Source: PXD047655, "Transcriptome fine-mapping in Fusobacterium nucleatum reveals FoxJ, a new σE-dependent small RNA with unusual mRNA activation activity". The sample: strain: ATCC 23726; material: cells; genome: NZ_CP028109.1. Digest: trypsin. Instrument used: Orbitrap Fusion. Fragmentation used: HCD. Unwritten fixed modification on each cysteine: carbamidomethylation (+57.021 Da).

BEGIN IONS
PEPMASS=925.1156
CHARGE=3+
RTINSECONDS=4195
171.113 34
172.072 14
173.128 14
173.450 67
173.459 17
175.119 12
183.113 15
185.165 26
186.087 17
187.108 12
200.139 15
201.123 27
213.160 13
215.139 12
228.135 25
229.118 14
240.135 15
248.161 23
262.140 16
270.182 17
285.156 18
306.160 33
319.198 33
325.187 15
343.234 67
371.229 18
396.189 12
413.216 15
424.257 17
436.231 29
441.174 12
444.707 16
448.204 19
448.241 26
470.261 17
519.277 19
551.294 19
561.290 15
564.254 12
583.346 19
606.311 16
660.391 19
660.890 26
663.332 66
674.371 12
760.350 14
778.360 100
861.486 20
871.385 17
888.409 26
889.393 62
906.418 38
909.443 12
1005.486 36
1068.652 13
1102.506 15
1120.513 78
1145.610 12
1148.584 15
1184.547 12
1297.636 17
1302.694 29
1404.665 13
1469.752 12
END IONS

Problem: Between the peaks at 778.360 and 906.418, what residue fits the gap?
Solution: Spacing 128.058 -> glutamine (Q), residue mass 128.059.

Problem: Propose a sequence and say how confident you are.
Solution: GIVTANDGQGTNLGAGNIDVQN(deam)GSAEATK [99%]

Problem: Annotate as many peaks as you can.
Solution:
* 778.360 = y8
* 1120.513 = y11
* 343.234 = a4
* 663.332 = y7
* 889.393 = y9-NH3
* 906.418 = y9
* 1005.486 = y10
* 171.113 = b2
* 319.198 = y3
* 201.123 = int VT
* 888.409 = y9-H2O
* 185.165 = int IV-CO
* 448.241 = y4
* 228.135 = int NL
* 248.161 = y2
* 519.277 = y5
* 371.229 = b4
* 285.156 = int NLG
* 270.182 = b3
* 186.087 = int AN
* 424.257 = b5-H2O
* 606.311 = y6
* 444.707 = y9-H2O++
* 1102.506 = y11-H2O
* 200.139 = int NL-CO
* 183.113 = int VT-H2O
* 172.072 = int GN
* 760.350 = y8-H2O
* 173.128 = int VT-CO
* 229.118 = int ID
* 1404.665 = y14
* 213.160 = int IV